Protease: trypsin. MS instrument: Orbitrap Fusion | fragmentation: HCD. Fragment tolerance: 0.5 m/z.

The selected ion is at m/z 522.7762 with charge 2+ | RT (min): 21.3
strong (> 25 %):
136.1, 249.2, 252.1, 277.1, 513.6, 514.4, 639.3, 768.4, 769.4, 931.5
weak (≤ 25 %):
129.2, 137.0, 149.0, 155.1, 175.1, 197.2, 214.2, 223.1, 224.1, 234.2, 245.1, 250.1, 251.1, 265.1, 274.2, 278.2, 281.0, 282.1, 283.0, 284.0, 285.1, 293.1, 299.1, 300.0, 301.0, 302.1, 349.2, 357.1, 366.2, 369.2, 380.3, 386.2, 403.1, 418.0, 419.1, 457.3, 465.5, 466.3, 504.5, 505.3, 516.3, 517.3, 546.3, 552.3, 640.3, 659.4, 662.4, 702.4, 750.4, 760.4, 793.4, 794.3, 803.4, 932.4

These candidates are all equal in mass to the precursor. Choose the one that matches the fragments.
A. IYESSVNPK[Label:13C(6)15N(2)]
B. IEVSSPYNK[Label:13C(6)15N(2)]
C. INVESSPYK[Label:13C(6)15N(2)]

A; IYESSVNPK[Label:13C(6)15N(2)]. Ion matches (b and y): 11 for A, 5 for B and 3 for C.

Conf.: 0.99
Annotation: 136.1 [imm. Y], 155.1 [y1], 234.2 [y2-18], 249.2 [a2], 252.1 [y2], 277.1 [b2], 349.2 [y3-17], 366.2 [y3], 466.3 [y8^2], 513.6 [precursor-18^2], 552.3 [y5], 639.3 [y6], 640.3 [y6 isotope], 750.4 [y7-18], 768.4 [y7], 769.4 [y7 isotope], 793.4 [b7], 794.3 [b7 isotope], 931.5 [y8], 932.4 [y8 isotope]